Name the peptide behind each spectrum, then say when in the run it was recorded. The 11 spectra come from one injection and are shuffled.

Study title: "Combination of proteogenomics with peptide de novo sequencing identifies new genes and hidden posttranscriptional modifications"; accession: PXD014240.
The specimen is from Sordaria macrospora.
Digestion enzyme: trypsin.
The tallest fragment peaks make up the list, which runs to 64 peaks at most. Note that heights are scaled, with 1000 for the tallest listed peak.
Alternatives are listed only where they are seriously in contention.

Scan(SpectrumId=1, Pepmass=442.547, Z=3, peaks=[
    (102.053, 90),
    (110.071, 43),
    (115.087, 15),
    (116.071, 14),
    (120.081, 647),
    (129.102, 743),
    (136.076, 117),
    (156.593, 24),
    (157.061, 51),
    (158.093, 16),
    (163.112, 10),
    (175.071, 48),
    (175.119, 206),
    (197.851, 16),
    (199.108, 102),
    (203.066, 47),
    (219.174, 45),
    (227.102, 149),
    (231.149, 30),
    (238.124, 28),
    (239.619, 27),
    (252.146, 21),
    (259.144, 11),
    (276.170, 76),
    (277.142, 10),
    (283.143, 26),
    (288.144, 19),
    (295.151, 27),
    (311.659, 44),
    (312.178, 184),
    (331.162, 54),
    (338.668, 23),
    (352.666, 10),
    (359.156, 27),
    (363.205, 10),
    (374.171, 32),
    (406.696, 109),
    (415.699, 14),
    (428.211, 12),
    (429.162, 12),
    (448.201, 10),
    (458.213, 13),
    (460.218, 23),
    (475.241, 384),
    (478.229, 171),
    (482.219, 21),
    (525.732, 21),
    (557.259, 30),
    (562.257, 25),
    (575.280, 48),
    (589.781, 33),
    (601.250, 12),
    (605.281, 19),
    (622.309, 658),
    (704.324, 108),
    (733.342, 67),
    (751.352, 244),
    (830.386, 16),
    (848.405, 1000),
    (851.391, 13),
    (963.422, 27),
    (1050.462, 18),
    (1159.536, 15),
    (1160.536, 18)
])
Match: FKSDPEFYHR (very strong, 99%)
Explained peaks: immonium E = 102.053; immonium H = 110.071; immonium F = 120.081; immonium Y = 136.076; y_2^2 = 156.593; y_1-17 = 158.093; int(SD-28) = 175.071; y_1 = 175.119; int(PE-28) = 199.108; int(SD) = 203.066; int(PE) = 227.102; y_3^2 = 238.124; b_4^2 = 239.619; b_2-17 = 259.144; b_2 = 276.170; b_5^2 = 288.144; y_2-17 = 295.151; y_4^2 = 311.659; y_2 = 312.178; int(KSD) = 331.162; b_6^2 = 352.666; b_3 = 363.205; int(PEF) = 374.171; y_6-18^2 = 415.699; int(KSDP) = 428.211; int(SDPE) = 429.162; int(FYH) = 448.201; y_3-17 = 458.213; b_4-18 = 460.218; y_3 = 475.241; b_4 = 478.229; y_7^2 = 482.219; y_8^2 = 525.732; b_5 = 575.280; y_9^2 = 589.781; y_4-17 = 605.281; y_4 = 622.309; b_6 = 704.324; y_5-18 = 733.342; y_5 = 751.352; y_6-18 = 830.386; y_6 = 848.405; b_7 = 851.391; y_8 = 1050.462
RT (min): 15.0

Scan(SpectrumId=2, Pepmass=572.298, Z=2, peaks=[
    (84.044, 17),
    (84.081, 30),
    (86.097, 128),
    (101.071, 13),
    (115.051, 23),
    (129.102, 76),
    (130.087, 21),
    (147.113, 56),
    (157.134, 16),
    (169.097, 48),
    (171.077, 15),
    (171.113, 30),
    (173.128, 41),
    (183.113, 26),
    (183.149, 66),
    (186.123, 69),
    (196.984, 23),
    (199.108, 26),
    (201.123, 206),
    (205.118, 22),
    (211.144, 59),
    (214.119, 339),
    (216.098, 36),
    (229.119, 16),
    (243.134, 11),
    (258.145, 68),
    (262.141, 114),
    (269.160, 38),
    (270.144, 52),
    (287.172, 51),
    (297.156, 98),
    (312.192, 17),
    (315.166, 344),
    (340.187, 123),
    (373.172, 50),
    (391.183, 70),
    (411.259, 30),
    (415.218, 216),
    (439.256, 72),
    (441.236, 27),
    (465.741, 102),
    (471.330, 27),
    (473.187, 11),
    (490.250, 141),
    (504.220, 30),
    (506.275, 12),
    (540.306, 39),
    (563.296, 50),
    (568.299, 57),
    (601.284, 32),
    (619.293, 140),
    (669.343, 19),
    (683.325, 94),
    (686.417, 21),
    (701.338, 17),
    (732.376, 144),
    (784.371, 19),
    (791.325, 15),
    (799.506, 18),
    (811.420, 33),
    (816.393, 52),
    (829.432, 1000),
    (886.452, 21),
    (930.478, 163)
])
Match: GGVTPLEVEDK (very strong, 99%)
Explained peaks: immonium E-18 = 84.044; immonium K-17 = 84.081; immonium L/I = 86.097; b_2 = 115.051; y_1-18 = 129.102; y_1-17 = 130.087; y_1 = 147.113; int(TP-28) = 171.113; int(VT-28) = 173.128; int(VT-18) = 183.113; int(PL-28) = 183.149; a_3 = 186.123; int(TP) = 199.108; int(VT) = 201.123; int(PL) = 211.144; b_3 = 214.119; int(EV) = 229.119; int(LE) = 243.134; int(GVT) = 258.145; y_2 = 262.141; a_4 = 287.172; b_4-18 = 297.156; int(TPL) = 312.192; b_4 = 315.166; int(PLE) = 340.187; y_3-18 = 373.172; y_3 = 391.183; int(VTPL) = 411.259; y_7^2 = 415.218; int(PLEV) = 439.256; int(TPLE) = 441.236; y_8^2 = 465.741; int(EVED) = 473.187; y_4 = 490.250; y_9-18^2 = 506.275; parent-18^2 = 563.296; int(PLEVE) = 568.299; y_5-18 = 601.284; y_5 = 619.293; int(PLEVED) = 683.325; y_6 = 732.376; y_7-18 = 811.420; y_7 = 829.432; y_8 = 930.478
RT (min): 31.4

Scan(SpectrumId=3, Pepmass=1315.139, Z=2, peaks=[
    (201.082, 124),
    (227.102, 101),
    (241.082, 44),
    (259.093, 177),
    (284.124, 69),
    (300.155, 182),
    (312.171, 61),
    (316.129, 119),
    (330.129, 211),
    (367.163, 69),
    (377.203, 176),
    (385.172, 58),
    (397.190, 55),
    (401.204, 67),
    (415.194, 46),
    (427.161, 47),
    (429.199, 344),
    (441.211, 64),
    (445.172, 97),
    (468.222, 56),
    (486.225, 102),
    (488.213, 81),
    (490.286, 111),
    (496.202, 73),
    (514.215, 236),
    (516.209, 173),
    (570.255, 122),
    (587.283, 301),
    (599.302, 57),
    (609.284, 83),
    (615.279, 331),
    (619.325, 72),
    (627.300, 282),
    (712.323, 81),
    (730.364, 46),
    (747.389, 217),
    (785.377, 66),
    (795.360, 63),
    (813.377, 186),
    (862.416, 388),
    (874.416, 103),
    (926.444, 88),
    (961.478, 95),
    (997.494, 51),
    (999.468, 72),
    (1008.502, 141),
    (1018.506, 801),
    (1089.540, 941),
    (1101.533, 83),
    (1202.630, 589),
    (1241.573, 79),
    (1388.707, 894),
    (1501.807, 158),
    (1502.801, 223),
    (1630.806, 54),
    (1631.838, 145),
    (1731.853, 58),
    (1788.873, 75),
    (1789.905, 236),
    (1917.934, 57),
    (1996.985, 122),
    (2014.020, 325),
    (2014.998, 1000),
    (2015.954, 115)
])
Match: VAEEWPEGTEIWLAGVDQELTEK (very strong, 99%)
Explained peaks: int(PE) = 227.102; int(EE-18) = 241.082; int(EE) = 259.093; int(PEG) = 284.124; b_3 = 300.155; int(EW) = 316.129; int(AEE) = 330.129; y_3 = 377.203; int(PEGT) = 385.172; a_4 = 401.204; int(EEW-18) = 427.161; b_4 = 429.199; int(EEW) = 445.172; y_4 = 490.286; int(PEGTE) = 514.215; int(AEEW) = 516.209; a_5 = 587.283; b_5 = 615.279; y_5 = 619.325; int(PEGTEI) = 627.300; b_6 = 712.323; y_6-17 = 730.364; y_6 = 747.389; y_7 = 862.416; y_8 = 961.478; y_9 = 1018.506; y_10 = 1089.540; y_11 = 1202.630; b_11 = 1241.573; y_12 = 1388.707; y_13 = 1501.807; y_13 13C = 1502.801; y_14 = 1630.806; y_15 = 1731.853; y_16 = 1788.873; y_17 = 1917.934; y_18-18 = 1996.985; y_18 = 2014.998
RT (min): 96.2

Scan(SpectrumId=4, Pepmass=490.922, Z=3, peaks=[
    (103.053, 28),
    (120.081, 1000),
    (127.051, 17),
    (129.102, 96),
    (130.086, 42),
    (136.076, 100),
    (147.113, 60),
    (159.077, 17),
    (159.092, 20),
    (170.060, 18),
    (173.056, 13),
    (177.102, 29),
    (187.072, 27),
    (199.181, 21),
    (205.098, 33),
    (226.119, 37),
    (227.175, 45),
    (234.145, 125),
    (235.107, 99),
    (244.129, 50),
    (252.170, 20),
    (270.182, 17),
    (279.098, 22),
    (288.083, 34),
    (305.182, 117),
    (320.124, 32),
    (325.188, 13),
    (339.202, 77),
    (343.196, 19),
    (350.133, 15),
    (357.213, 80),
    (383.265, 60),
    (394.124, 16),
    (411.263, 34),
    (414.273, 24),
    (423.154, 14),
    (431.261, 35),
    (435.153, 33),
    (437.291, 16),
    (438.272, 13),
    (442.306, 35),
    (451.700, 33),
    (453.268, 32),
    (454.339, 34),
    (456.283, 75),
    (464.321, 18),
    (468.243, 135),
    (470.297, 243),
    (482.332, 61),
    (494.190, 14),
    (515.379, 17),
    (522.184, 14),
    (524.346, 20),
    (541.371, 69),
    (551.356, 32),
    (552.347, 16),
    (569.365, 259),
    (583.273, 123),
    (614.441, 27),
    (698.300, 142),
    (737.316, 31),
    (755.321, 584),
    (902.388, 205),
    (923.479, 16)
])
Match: DKLLVFGDDYASK (very strong, 99%)
Explained peaks: immonium F = 120.081; y_1-18 = 129.102; y_1-17 = 130.086; immonium Y = 136.076; y_1 = 147.113; int(AS) = 159.077; int(GD) = 173.056; int(FG-28) = 177.102; int(LL-28) = 199.181; int(FG) = 205.098; b_2-18 = 226.119; int(LL) = 227.175; y_2 = 234.145; int(YA) = 235.107; b_2 = 244.129; int(DY) = 279.098; int(GDD) = 288.083; y_3 = 305.182; int(FGD) = 320.124; b_3-18 = 339.202; int(DYA) = 350.133; b_3 = 357.213; int(DDY) = 394.124; int(FGDD) = 435.153; a_4 = 442.306; y_8^2 = 451.700; b_4-17 = 453.268; int(KLLV) = 454.339; y_4 = 468.243; b_4 = 470.297; a_5 = 541.371; b_5-18 = 551.356; b_5 = 569.365; y_5 = 583.273; y_6 = 698.300; y_7-18 = 737.316; y_7 = 755.321; y_8 = 902.388
RT (min): 51.0

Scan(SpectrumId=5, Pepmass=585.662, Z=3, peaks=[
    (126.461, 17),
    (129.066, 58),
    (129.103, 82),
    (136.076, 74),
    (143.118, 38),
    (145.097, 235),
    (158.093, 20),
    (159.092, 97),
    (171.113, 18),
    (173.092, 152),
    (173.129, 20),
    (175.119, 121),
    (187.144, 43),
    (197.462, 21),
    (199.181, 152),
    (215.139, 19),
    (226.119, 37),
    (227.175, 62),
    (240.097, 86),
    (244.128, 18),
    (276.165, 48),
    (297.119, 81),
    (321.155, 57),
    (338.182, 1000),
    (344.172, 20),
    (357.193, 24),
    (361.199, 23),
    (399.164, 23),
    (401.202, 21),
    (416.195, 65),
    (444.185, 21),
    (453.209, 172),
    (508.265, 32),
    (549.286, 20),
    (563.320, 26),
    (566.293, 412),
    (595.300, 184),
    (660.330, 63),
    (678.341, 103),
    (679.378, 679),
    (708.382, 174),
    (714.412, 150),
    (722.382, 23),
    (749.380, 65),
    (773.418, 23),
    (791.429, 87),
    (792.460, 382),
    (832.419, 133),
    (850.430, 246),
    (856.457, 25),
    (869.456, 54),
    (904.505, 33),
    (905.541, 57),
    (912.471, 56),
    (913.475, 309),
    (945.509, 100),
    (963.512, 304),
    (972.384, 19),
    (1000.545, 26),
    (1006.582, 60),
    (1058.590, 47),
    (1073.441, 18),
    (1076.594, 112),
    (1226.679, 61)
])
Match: TALDKGYTLLLLDYR (very strong, 99%)
Explained peaks: immonium Y = 136.076; a_2 = 145.097; y_1-17 = 158.093; b_2 = 173.092; y_1 = 175.119; int(TL-28) = 187.144; int(LL-28) = 199.181; int(TL) = 215.139; int(LL) = 227.175; int(DK) = 244.128; y_2-17 = 321.155; y_2 = 338.182; b_4 = 401.202; y_3 = 453.209; y_4 = 566.293; y_5 = 679.378; b_7 = 749.380; y_6 = 792.460; b_8-18 = 832.419; b_8 = 850.430; y_7 = 905.541; b_9-18 = 945.509; b_9 = 963.512; y_8 = 1006.582; b_10-18 = 1058.590; b_10 = 1076.594; y_10 = 1226.679
RT (min): 72.9

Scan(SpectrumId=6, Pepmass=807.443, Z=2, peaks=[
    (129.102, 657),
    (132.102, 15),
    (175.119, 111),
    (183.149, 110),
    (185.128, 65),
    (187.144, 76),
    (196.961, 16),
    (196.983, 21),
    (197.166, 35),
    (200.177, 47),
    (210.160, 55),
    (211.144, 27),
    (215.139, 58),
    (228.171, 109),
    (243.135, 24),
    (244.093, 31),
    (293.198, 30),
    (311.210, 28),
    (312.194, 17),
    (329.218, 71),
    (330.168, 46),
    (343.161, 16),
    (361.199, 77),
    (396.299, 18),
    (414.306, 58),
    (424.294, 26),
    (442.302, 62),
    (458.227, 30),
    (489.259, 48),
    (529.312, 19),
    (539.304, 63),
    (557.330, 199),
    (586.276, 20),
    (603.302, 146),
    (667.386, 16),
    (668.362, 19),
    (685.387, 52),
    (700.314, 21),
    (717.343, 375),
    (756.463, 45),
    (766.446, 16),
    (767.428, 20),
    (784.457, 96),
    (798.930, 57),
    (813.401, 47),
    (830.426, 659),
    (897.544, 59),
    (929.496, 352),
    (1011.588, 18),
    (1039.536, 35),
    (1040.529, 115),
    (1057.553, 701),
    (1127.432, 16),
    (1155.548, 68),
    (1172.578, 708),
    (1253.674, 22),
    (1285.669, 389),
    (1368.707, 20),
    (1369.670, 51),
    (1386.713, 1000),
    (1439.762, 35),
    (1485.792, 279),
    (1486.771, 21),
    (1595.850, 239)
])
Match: KVTLDQVLNNQWR (very strong, 99%)
Explained peaks: y_1 = 175.119; int(TL-28) = 187.144; a_2 = 200.177; b_2-18 = 210.160; b_2-17 = 211.144; int(TL) = 215.139; b_2 = 228.171; int(DQ) = 244.093; b_3-18 = 311.210; b_3-17 = 312.194; b_3 = 329.218; int(TLD) = 330.168; int(DQV) = 343.161; y_2 = 361.199; a_4 = 414.306; b_4-18 = 424.294; b_4 = 442.302; int(TLDQ) = 458.227; y_3 = 489.259; b_5 = 557.330; y_4-17 = 586.276; y_4 = 603.302; b_6-18 = 667.386; b_6-17 = 668.362; b_6 = 685.387; y_5-17 = 700.314; y_5 = 717.343; a_7 = 756.463; b_7-18 = 766.446; b_7-17 = 767.428; b_7 = 784.457; parent-17^2 = 798.930; y_6-17 = 813.401; y_6 = 830.426; b_8 = 897.544; y_7 = 929.496; b_9 = 1011.588; y_8-17 = 1040.529; y_8 = 1057.553; y_9-17 = 1155.548; y_9 = 1172.578; b_11 = 1253.674; y_10 = 1285.669; y_11-18 = 1368.707; y_11 = 1386.713; b_12 = 1439.762; y_12 = 1485.792
RT (min): 51.2

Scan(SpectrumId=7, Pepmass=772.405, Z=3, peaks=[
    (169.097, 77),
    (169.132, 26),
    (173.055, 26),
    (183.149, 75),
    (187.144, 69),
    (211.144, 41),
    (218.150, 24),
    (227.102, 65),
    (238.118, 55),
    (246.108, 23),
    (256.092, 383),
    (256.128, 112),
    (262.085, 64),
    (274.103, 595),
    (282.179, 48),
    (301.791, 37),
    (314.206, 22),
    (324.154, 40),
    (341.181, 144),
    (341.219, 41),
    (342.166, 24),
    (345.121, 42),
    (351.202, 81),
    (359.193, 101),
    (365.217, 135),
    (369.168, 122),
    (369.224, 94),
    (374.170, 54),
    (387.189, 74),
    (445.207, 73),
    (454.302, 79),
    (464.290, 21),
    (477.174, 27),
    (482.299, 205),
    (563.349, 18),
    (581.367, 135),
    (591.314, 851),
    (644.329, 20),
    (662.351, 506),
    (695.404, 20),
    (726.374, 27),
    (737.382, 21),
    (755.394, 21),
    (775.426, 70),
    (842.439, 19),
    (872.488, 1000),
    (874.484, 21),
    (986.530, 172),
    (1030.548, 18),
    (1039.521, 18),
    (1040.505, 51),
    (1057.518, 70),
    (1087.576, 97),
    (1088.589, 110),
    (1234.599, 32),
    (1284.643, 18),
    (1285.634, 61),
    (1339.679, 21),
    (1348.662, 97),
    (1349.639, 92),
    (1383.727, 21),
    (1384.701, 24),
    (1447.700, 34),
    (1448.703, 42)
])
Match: GDTLPASLLVNM[+15.9949]TNPIAPEFAK (very strong, 99%)
Explained peaks: int(PA) = 169.097; b_2 = 173.055; int(LP-28) = 183.149; int(LP) = 211.144; y_2 = 218.150; int(PE) = 227.102; int(PAS-18) = 238.118; a_3 = 246.108; b_3-18 = 256.092; int(PAS) = 256.128; int(NM[+15.9949]) = 262.085; b_3 = 274.103; int(LPA) = 282.179; int(SLL) = 314.206; a_4 = 359.193; y_3 = 365.217; int(PEF) = 374.170; b_4 = 387.189; int(APEF) = 445.207; int(NM[+15.9949]TN) = 477.174; int(PASLL) = 482.299; int(PASLLV) = 581.367; y_5 = 591.314; y_6 = 662.351; b_8-18 = 737.382; b_8 = 755.394; y_7 = 775.426; y_8 = 872.488; y_9 = 986.530; y_10 = 1087.576; y_12 = 1348.662; y_13-64 = 1383.727
RT (min): 85.6

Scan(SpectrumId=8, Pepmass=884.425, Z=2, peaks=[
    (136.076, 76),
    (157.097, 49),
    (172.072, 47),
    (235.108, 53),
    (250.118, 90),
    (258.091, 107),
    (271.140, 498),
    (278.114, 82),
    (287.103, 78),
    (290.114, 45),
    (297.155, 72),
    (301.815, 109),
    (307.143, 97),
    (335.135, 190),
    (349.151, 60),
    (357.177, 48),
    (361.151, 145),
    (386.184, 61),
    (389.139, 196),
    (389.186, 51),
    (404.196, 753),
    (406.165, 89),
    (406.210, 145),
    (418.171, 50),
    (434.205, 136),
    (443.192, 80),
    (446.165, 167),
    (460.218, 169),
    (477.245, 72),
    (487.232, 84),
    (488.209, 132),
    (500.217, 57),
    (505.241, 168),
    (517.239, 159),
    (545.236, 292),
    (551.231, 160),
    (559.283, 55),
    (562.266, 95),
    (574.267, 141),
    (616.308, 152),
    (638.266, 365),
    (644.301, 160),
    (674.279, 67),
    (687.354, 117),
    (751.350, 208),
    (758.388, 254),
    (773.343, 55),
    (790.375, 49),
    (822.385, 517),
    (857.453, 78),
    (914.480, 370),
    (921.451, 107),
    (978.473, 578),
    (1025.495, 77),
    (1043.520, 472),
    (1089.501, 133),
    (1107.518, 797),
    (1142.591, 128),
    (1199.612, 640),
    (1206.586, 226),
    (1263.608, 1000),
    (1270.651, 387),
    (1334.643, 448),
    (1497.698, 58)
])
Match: VGNYAGVEGVALSM[+15.9949]PC[+57.0215]K (very strong, 99%)
Explained peaks: immonium Y = 136.076; b_2 = 157.097; int(GN) = 172.072; int(YA) = 235.108; int(NY-28) = 250.118; int(PC[+57.0215]) = 258.091; b_3 = 271.140; int(NY) = 278.114; y_2-17 = 290.114; y_2 = 307.143; int(GNY) = 335.135; int(NYA) = 349.151; int(AGVE) = 357.177; y_3-18 = 386.184; y_3 = 404.196; a_4 = 406.210; b_4 = 434.205; a_5 = 477.245; b_5-18 = 487.232; b_5-17 = 488.209; b_5 = 505.241; b_6-17 = 545.236; y_4 = 551.231; b_6 = 562.266; y_5-64 = 574.267; y_5 = 638.266; b_7-17 = 644.301; y_6-64 = 687.354; y_6 = 751.350; y_7-64 = 758.388; b_8-17 = 773.343; b_8 = 790.375; y_7 = 822.385; y_8-64 = 857.453; y_9-64 = 914.480; y_8 = 921.451; y_9 = 978.473; y_10-64 = 1043.520; y_10-18 = 1089.501; y_10 = 1107.518; y_11-64 = 1142.591; b_13-18 = 1199.612; y_11 = 1206.586; y_12 = 1263.608; y_13-64 = 1270.651; y_13 = 1334.643; y_14 = 1497.698
RT (min): 46.5

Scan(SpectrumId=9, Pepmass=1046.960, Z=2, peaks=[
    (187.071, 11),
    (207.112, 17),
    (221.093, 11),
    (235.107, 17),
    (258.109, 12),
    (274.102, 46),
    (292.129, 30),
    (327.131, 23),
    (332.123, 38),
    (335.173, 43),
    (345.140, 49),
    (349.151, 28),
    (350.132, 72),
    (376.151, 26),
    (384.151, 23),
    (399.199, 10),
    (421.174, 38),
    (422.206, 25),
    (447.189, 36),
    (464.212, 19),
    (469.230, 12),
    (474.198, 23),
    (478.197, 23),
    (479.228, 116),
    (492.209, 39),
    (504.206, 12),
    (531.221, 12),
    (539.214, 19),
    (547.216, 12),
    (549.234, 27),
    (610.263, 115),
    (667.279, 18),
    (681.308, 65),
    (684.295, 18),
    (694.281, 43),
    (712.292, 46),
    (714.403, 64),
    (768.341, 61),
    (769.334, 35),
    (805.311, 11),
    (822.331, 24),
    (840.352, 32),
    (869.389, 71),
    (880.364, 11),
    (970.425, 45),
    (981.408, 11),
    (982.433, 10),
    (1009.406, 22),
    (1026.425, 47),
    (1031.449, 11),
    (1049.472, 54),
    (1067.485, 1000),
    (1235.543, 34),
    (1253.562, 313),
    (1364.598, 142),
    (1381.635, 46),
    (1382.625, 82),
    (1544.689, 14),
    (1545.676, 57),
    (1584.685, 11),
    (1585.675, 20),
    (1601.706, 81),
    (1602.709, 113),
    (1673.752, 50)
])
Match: FSDAAGYQWPTTSAMGSGMK (very strong, 99%)
Explained peaks: int(DA) = 187.071; a_2 = 207.112; int(GY) = 221.093; b_2 = 235.107; int(DAA) = 258.109; int(SDA) = 274.102; int(YQ) = 292.129; b_3-18 = 332.123; y_3 = 335.173; int(SDAA) = 345.140; int(GYQ) = 349.151; b_3 = 350.132; b_4 = 421.174; y_4 = 422.206; a_5 = 464.212; b_5-18 = 474.198; y_5 = 479.228; b_5 = 492.209; b_6-18 = 531.221; b_6 = 549.234; y_6 = 610.263; y_7 = 681.308; a_7 = 684.295; b_7-18 = 694.281; b_7 = 712.292; y_8 = 768.341; b_8-18 = 822.331; b_8 = 840.352; y_9 = 869.389; y_10 = 970.425; b_9-17 = 1009.406; b_9 = 1026.425; y_11-18 = 1049.472; y_11 = 1067.485; y_12-18 = 1235.543; y_12 = 1253.562; y_13-17 = 1364.598; y_13 = 1381.635; y_14 = 1544.689; y_15-17 = 1584.685; y_15-17 13C = 1585.675; y_15 = 1601.706; y_15 13C = 1602.709
RT (min): 59.7

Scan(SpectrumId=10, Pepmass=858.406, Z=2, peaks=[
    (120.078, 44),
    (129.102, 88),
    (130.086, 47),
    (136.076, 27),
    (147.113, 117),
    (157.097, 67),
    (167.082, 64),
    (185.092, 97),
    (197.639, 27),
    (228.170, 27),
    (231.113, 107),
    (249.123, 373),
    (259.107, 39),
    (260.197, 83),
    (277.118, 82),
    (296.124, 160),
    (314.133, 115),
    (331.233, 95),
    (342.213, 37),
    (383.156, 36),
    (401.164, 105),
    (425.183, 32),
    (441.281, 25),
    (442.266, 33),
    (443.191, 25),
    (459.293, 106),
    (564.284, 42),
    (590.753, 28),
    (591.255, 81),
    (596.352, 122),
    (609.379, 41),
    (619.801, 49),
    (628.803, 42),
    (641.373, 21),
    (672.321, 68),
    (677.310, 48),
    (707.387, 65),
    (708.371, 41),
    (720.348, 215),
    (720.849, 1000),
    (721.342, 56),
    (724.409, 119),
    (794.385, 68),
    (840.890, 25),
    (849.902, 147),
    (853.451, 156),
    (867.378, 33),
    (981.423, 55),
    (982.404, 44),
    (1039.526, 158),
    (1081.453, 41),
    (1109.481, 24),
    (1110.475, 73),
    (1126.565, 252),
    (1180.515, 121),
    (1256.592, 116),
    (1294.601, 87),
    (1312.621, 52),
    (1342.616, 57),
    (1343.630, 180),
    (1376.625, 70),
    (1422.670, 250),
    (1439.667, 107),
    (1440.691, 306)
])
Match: EFPSESWEQHQALK (very strong, 99%)
Explained peaks: immonium F = 120.078; y_1-18 = 129.102; y_1-17 = 130.086; y_1 = 147.113; int(PS-28) = 157.097; int(PS-18) = 167.082; int(PS) = 185.092; a_2 = 249.123; b_2-18 = 259.107; y_2 = 260.197; b_2 = 277.118; int(PSE-18) = 296.124; int(PSE) = 314.133; y_3 = 331.233; int(PSES) = 401.164; y_4-18 = 441.281; y_4-17 = 442.266; b_4-18 = 443.191; y_4 = 459.293; y_5 = 596.352; y_6-17 = 707.387; y_12^2 = 720.348; y_6 = 724.409; y_7 = 853.451; y_8 = 1039.526; y_9 = 1126.565; y_12-17 = 1422.670
RT (min): 37.8

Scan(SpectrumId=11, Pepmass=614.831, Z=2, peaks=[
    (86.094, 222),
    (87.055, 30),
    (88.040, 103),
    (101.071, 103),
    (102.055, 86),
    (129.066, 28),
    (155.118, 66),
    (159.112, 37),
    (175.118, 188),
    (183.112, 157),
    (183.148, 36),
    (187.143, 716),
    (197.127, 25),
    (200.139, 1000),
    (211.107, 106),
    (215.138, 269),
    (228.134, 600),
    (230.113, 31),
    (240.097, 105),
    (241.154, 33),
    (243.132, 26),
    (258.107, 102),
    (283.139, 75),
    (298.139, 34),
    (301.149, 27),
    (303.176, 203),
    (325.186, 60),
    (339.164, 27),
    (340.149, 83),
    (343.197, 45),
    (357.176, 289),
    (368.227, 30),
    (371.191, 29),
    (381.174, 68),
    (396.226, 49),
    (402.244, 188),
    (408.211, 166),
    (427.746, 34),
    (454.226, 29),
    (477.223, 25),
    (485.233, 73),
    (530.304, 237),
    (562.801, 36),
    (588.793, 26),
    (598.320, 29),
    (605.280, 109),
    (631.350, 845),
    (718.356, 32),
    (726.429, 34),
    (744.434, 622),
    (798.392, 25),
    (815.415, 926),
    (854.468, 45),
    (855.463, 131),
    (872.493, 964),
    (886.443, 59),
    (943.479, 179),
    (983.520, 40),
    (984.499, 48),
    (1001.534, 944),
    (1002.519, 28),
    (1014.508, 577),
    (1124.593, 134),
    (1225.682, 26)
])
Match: TIAGAPIQNMGR (strong, 90%)
Explained peaks: immonium L/I = 86.094; immonium N = 87.055; immonium Q = 101.071; y_1 = 175.118; a_2 = 187.143; b_2-18 = 197.127; b_2 = 215.138; b_4-18 = 325.186; b_4 = 343.197; b_5-18 = 396.226; y_7^2 = 408.211; y_4 = 477.223; y_5 = 605.280; y_6 = 718.356; y_7-17 = 798.392; y_7 = 815.415; y_8 = 886.443; y_9 = 943.479; y_10 = 1014.508
Looks chimeric with: NLEQLTQVQR, 2+, precursor 614.83. Ions: b_2 = 228.134; y_2 = 303.176; b_3 = 357.176; y_3 = 402.244; b_4 = 485.233; y_4 = 530.304; b_5 = 598.320; y_5 = 631.350; y_6 = 744.434; y_7 = 872.493; y_8 = 1001.534
RT (min): 34.1